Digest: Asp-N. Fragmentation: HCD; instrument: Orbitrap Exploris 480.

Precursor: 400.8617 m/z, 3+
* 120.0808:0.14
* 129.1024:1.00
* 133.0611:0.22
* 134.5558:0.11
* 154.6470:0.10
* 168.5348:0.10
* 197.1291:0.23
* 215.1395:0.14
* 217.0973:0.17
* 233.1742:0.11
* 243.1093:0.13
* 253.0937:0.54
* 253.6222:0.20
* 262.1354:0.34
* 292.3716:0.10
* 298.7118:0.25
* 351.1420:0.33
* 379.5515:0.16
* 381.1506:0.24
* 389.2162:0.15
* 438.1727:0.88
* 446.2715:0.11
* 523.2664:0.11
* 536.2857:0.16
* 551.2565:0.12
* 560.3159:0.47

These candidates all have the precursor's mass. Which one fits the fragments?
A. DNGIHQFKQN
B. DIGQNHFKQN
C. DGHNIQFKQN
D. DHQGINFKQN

DHQGINFKQN, option D.

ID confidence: 99%
Matched peaks: y1 133.0611 | y3 389.2162 | y4 536.2857 | b2 253.0937 | b3 381.1506 | b4 438.1727 | b5 551.2565 | y2-18 243.1093 | a5 523.2664 | imm(F) 120.0808